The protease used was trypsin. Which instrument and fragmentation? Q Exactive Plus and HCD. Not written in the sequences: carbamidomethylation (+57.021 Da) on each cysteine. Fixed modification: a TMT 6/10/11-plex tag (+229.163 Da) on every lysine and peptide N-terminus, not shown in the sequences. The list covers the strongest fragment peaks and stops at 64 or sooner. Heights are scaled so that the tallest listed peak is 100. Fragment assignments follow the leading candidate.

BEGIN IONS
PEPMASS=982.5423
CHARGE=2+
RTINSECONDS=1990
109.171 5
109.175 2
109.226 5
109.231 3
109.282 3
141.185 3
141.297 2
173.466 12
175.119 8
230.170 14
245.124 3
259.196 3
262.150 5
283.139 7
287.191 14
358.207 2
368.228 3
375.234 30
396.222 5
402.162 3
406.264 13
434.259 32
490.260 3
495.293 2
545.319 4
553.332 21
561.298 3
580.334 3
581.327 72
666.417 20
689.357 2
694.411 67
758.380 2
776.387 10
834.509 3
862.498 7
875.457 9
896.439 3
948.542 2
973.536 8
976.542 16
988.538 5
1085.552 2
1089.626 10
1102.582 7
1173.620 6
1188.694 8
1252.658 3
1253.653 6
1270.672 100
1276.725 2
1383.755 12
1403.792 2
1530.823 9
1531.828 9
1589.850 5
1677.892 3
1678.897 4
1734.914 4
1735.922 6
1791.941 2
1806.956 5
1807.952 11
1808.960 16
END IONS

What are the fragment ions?
y1 +R = 175.12, y2 +S = 262.15, y3 +L = 375.23, y4 +D = 490.26, y5 +A = 561.30, y6 +Q = 689.36, y7 +S = 776.39, y8 +V = 875.46, y9 +I = 988.54, y10 +N = 1102.58, y11 +A = 1173.62, y12 +P = 1270.67, y13 +L = 1383.76, y14 +F = 1530.82, y15 +F = 1677.89, b1 +G = 287.19, b2 +F = 434.26, b3 +F = 581.33, b4 +L = 694.41, b6 +PA = 862.50, b7 +N = 976.54, b8 +I = 1089.63, b9 +V = 1188.69, b11 +SQ = 1403.79, b13 +AD = 1589.85, y2-17 = 245.12, y3-17 = 358.21, y7-18 = 758.38, y10-17 = 1085.55, y12-18 = 1252.66, y12-17 = 1253.65, a1 = 259.20, a2 = 406.26, a3 = 553.33, a4 = 666.42, a6 = 834.51, a7 = 948.54, parent-18(2+) = 973.54, int. PAN = 283.14, int. LPAN = 396.22, int. SQAD = 402.16, int. PANIV = 495.29, whole tag = 230.17, y14+i = 1531.83, y15+i = 1678.90

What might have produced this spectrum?
GFFLPANIVSQADLSR (0.99)